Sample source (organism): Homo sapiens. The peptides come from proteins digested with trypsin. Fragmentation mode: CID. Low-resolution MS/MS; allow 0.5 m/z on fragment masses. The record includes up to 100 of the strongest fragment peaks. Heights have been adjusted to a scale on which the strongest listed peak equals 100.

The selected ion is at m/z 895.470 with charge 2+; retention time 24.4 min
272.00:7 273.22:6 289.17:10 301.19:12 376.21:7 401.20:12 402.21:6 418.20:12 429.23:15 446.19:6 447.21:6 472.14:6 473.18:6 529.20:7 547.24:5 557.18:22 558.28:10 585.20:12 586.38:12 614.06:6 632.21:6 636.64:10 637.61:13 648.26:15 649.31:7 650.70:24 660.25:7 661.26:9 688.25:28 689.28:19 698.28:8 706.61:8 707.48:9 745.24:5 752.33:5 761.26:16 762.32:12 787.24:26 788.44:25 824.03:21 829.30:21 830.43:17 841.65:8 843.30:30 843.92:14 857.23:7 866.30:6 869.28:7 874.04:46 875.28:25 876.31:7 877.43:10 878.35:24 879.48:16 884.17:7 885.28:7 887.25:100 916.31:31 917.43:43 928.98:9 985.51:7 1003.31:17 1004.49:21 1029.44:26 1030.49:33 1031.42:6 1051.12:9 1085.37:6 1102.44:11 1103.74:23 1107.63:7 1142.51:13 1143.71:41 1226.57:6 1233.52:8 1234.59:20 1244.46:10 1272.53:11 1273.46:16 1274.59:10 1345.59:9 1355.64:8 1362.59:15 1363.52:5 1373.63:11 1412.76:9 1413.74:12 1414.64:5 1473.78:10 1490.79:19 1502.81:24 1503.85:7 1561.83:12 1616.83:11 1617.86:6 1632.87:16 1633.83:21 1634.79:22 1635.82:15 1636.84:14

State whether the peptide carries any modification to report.
Yes. What should be reported: a TMT 6/10/11-plex tag on the N-terminus.

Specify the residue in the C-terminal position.
Arginine (R).

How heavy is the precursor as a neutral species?
Neutral mass = 2 × (m/z − 1.00728) = 1788.925 Da.

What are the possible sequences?
[+229.1629]-AQQMVEILTEENR 0.99

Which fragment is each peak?
272.00: y2-17, 289.17: y2, 301.19: b1, 401.20: a2, 418.20: y3, 429.23: b2, 547.24: y4, 557.18: b3, 558.28: b3 M+1, 648.26: y5, 649.31: y5 M+1, 660.25: a4, 688.25: b4, 745.24: y12(2+), 761.26: y6, 787.24: b5, 857.23: y7-17, 887.25: prec-17(2+), 916.31: b6, 985.51: y8-18, 1003.31: y8, 1029.44: b7, 1085.37: y9-17, 1102.44: y9, 1142.51: b8, 1226.57: b9-17, 1233.52: y10, 1355.64: b10-17

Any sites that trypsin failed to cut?
None were missed.

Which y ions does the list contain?
y2, y3, y4, y5, y6, y8, y9, y10 and y12.

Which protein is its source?
Angiomotin-like protein 1 (AMOTL1, Q8IY63), residues 441 to 453.